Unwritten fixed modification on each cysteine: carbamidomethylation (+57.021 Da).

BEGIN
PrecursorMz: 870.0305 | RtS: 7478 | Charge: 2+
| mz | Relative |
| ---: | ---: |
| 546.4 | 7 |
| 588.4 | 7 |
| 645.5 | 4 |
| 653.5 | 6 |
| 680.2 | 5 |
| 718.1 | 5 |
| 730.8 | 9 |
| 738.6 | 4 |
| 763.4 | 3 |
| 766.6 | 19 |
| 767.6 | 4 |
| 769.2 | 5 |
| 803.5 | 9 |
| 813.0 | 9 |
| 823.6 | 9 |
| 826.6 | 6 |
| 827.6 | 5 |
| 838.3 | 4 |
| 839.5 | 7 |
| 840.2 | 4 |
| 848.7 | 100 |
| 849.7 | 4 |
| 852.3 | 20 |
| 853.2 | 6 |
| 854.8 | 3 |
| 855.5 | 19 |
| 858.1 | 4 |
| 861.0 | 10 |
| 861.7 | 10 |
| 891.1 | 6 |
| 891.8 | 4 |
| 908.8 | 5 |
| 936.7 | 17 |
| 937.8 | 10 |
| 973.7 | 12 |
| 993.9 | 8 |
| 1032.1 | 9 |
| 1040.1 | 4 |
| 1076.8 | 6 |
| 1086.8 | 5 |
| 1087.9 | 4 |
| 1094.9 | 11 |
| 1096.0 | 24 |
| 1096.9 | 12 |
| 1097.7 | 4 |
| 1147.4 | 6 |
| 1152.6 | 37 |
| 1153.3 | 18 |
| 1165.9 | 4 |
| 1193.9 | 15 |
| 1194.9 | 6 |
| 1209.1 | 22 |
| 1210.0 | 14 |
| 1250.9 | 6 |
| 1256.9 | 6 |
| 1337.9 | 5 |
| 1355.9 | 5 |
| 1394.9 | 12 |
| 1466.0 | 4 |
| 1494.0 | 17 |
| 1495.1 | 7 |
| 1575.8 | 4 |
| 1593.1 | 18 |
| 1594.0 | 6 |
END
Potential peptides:
  (+43.01)-AIRVGLLGLGTVGSGVVK (prob. 0.80)
  none of these (prob. 0.20)
Measured neutral mass: 1738.046 Da
Fragment matches: 766.6: b7, 1593.1: b17, 936.7: b9, 1494.0: b16, 1193.9: b12, 973.7: y11, 1394.9: b15, 1094.9: b11, 937.8: b9 13C, 861.0: parent-H2O 2+, 813.0: y17 2+, 803.5: y9, 823.6: b8, 993.9: b10, 546.4: y6, 1076.8: b11-H2O, 653.5: b6, 1194.9: b12 13C, 1250.9: b13, 1594.0: b17 13C, 1256.9: y14, 1086.8: y12, 1355.9: y15, 767.6: b7 13C, 738.6: a7, 1466.0: a16, 1165.9: a12, 645.5: y7, 1087.9: y12 13C

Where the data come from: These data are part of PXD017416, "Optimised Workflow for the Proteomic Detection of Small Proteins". The sample analysed here came from Bacillus subtilis subsp. subtilis str. 168. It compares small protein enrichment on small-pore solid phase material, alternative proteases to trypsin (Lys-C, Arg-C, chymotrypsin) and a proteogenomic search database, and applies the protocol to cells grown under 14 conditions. The proteins were cleaved with trypsin. Ions fragmented via CID. Fragment m/z values are accurate only to about 0.5.